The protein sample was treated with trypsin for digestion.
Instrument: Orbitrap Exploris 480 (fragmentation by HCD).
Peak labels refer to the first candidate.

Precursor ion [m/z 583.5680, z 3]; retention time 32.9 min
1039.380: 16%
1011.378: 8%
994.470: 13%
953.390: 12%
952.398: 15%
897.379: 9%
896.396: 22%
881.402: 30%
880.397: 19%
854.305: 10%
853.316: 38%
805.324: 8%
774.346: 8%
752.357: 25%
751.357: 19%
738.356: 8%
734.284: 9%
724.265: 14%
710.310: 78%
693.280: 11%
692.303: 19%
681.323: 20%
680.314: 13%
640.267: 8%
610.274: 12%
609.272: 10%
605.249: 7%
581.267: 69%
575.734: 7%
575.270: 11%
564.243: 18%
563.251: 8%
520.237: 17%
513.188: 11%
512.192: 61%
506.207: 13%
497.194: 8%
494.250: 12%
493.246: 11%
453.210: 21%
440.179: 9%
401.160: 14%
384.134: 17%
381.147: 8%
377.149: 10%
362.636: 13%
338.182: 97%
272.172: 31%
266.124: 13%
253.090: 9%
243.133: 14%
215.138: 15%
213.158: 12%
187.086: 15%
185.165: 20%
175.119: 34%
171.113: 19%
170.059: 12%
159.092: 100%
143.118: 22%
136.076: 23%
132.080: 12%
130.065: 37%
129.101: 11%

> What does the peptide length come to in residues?
13 residues long.

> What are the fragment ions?
175.12 is y1 +R; 338.18 is y2 +Y; 453.21 is y3 +D; 581.27 is y4 +Q; 710.31 is y5 +E; 896.40 is y6 +W; 384.13 is b3 +MDH; 512.19 is b4 +Q; 724.27 is b6 +PD; 362.64 is b6^2; 853.32 is b7 +E; 1039.38 is b8 +W; 563.25 is y4-H2O; 564.24 is y4-NH3; 692.30 is y5-H2O; 693.28 is y5-NH3; 440.18 is y6-NH3^2; 253.09 is int. DH; 266.12 is int. HQ; 136.08 is imm Y; 159.09 is imm W

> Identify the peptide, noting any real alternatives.
MDHQPDEWEQDYR [confident, 99%]

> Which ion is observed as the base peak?
The peak at m/z 159.092 is the ion imm W, which here means the immonium ion of tryptophan.

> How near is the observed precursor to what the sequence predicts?
Since the calculated m/z is 583.5705, the error works out to -4.3 ppm.